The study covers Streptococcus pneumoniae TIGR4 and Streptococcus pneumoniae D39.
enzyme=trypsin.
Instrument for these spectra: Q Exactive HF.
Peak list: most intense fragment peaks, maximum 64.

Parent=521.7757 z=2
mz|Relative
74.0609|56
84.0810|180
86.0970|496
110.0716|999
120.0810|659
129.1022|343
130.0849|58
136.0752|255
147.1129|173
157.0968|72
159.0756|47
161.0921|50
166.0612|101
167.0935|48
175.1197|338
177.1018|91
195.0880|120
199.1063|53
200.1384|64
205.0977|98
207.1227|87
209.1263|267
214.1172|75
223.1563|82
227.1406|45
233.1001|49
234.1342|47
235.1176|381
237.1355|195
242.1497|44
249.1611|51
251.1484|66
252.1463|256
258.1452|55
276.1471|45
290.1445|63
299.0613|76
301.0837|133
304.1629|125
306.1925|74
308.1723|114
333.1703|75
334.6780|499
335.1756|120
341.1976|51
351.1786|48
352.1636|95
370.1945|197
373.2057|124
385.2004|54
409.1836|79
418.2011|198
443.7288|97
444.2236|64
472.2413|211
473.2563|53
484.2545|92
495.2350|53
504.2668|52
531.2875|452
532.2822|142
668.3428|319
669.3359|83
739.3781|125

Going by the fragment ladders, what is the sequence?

Neutral precursor mass: 1041.537 Da, from m/z 521.7757 at charge 2+.

y series, read from the C-terminus, beginning at water plus a proton (19.018):
y1 175.1197: +156.1019 = R
y2 290.1445: +115.0248 = D
y3 418.2011: +128.0566 = Q
y4 531.2875: +113.0864 = L/I
y5 668.3428: +137.0553 = H
y6 739.3781: +71.0353 = A
Difference between MH+ and the last y ion: 303.17 = a mass that would fit F + R

In the b series, reading runs from the N-terminus and begins at a proton (1.007):
b? 157.0968: +156.0895 = a mass that would fit R, or G + V
b? 304.1629: +147.0661 = F

From these steps alone: (156.0895 Da)FAHLQDR. L stands for leucine or isoleucine, which have the same mass.

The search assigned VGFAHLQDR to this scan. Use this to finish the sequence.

VG accounts for the 156.0895 gap (calc. 156.090).
The whole peptide comes to 1041.536 Da, against 1041.537 measured.

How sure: firm, 99%
Interpreted peaks: L/I immonium at 86.10; H immonium at 110.07; F immonium at 120.08; a2 at 129.10; b2 at 157.10; y1 at 175.12; internal GF-CO at 177.10; internal GF at 205.10; internal HL-CO at 223.16; internal LQ at 242.15; internal HL at 251.15; y2 at 290.14; b3 at 304.16; y5^2+ at 334.68; y6^2+ at 370.19; y3 at 418.20; y7^2+ at 443.73; y8^2+ at 472.24; y4 at 531.29; y5 at 668.34; y6 at 739.38